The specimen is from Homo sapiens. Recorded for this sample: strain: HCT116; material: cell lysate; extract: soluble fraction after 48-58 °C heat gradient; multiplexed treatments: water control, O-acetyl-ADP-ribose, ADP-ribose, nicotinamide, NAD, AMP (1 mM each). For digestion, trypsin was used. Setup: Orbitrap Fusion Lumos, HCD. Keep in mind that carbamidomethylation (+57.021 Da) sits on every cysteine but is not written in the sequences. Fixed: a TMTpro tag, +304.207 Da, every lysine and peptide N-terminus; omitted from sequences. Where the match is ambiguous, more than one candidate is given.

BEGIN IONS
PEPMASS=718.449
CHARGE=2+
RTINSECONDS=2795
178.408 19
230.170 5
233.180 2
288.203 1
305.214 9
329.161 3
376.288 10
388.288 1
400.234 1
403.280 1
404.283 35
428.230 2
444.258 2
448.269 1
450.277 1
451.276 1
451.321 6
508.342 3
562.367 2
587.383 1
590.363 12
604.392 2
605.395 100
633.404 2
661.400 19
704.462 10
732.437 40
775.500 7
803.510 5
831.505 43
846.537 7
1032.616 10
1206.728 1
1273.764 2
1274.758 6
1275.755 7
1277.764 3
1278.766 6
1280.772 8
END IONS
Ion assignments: 451.321 = y1+ +K, 508.342 = y2+ +G, 605.395 = y3+ +P, 704.462 = y4+ +V, 775.500 = y5+ +A, 846.537 = y6+ +A, 1032.616 = y7+ +W, 404.283 = b1+ +V, 590.363 = b2+ +W, 661.400 = b3+ +A, 732.437 = b4+ +A, 831.505 = b5+ +V, 587.383 = y3-H2O+, 376.288 = a1+, 562.367 = a2+, 633.404 = a3+, 803.510 = a5+, 329.161 = internal WAA, 428.230 = internal WAAV, 305.214 = cleaved tag
Possible peptides:
#1 VWAAVPGK (prob. 0.99)
Backbone bonds with an ion: 7 of 7
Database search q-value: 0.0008
Organism: Homo sapiens
Peptide ends: one end was not made by the enzyme